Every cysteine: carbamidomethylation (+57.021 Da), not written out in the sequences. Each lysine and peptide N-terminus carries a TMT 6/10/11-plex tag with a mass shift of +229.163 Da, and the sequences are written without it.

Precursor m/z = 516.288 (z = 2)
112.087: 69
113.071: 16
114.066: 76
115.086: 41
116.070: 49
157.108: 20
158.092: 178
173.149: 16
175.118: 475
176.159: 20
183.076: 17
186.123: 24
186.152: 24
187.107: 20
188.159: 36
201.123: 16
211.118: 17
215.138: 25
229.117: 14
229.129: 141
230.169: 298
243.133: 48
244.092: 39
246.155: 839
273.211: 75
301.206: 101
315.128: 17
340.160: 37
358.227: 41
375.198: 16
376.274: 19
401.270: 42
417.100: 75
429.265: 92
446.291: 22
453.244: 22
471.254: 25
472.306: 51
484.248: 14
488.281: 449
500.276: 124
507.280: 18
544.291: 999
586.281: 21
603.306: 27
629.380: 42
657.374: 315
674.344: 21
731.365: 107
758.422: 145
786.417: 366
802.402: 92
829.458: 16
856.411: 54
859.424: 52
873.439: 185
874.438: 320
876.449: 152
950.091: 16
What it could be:
1) AGADLEAR [99%]
Mods: only the fixed ones
Bonds covered: 7 of 7
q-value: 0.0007
Fragment annotation: y1 at 175.12, y2 at 246.16, y3 at 375.20, y4 at 488.28, y5 at 603.31, y6 at 674.34, y7 at 731.37, b1 at 301.21, b2 at 358.23, b3 at 429.27, b4 at 544.29, b5 at 657.37, b6 at 786.42, y1-H2O at 157.11, y1-NH3 at 158.09, y2-NH3 at 229.13, y4-NH3 at 471.25, y5-NH3 at 586.28, a1 at 273.21, a3 at 401.27, a5 at 629.38, a6 at 758.42, parent-H2O^2+ at 507.28, int DL-CO at 201.12, int LE-CO at 215.14, int DL at 229.12, int LE at 243.13, int GAD at 244.09, immonium R-NH3 at 112.09, cleaved tag at 230.17

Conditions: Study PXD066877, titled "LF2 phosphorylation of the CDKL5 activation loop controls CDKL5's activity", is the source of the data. The sample originates from Chlamydomonas reinhardtii. Experimental condition: method: TMT 6-plex, Q Exactive Plus. Proteolytic enzyme: trypsin. MS2 fragmentation method: HCD.